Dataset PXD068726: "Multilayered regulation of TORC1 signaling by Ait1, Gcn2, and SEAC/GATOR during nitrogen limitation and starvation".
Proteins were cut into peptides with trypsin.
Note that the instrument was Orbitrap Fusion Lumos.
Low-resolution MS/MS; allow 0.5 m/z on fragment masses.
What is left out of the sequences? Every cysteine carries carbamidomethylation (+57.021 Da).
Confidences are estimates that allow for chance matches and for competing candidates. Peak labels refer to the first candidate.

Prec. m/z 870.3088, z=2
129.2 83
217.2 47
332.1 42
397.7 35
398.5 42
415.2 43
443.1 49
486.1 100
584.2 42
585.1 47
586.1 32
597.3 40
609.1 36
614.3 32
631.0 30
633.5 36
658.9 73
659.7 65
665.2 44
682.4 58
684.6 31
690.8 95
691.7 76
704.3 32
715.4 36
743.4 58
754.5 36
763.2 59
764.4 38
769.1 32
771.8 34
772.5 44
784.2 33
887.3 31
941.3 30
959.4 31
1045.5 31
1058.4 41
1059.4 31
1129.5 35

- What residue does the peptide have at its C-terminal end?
  That is glutamate (E).

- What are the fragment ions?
  y5 (682.4) | b6 (715.4) | b8 +ED (959.4) | b9 +V (1058.4) | b10 +A (1129.5) | y2-H3PO4 (217.2) | y3-H3PO4 (332.1) | y5-H3PO4 (584.2) | b9 M+1 (1059.4)

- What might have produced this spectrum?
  {"KAQEEEEDVAT[+79.9663]DS[+79.9663]E": "99%"}

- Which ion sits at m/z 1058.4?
  The identity of the m/z 1058.4 peak is b9: the first 9 residues (KAQEEEEDV), charge 1+.

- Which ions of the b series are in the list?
  b6, b8, b9 and b10.